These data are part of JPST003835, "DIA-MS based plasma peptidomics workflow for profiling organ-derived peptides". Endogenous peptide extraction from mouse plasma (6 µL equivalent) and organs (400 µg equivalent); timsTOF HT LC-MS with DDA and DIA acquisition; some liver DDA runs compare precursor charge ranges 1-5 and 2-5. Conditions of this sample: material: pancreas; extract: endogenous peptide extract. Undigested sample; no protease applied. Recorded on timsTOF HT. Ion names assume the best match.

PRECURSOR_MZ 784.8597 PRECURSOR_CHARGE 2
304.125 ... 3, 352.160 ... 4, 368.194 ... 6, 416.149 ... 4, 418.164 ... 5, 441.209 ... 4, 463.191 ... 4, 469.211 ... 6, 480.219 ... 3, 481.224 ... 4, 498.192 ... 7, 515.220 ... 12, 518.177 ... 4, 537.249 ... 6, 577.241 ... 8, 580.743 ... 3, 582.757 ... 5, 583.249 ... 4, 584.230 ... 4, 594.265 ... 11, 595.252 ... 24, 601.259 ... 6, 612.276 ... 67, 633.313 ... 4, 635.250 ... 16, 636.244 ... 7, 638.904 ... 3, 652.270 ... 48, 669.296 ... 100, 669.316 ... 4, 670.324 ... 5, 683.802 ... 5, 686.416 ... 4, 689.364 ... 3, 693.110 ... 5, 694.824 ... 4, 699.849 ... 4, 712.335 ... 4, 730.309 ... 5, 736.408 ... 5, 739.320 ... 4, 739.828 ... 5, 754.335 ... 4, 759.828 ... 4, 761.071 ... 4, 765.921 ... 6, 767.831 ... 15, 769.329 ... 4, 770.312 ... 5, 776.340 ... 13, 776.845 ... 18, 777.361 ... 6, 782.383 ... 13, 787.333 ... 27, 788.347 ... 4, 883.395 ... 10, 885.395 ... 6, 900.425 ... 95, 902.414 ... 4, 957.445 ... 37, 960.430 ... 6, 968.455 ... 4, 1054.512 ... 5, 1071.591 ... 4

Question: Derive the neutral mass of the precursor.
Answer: First m/z − 1.00728, then × 2: 1567.705 Da.

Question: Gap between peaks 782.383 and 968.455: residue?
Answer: Gap of 186.072 observed, consistent with residue mass 186.079 for tryptophan (W).

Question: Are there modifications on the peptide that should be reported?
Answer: No, none to report.

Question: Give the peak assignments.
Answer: {"304.125": "y3 +NNG", "418.164": "y4 +N", "515.220": "y5 +P", "612.276": "y6 +P", "669.296": "y7 +G", "782.383": "y8 +I", "968.455": "y9 +W", "601.259": "b5", "787.333": "b6 +W", "900.425": "b7 +I", "957.445": "b8 +G", "1054.512": "b9 +P", "498.192": "y5-NH3", "595.252": "y6-NH3", "652.270": "y7-NH3", "469.211": "b4-NH3", "583.249": "b5-H2O", "584.230": "b5-NH3", "769.329": "b6-H2O", "770.312": "b6-NH3", "883.395": "b7-NH3", "776.340": "precursor-NH3²⁺", "776.845": "precursor-NH3²⁺ iso1"}

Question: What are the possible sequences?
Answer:
1) KDQNDWIGPPNNNG	99%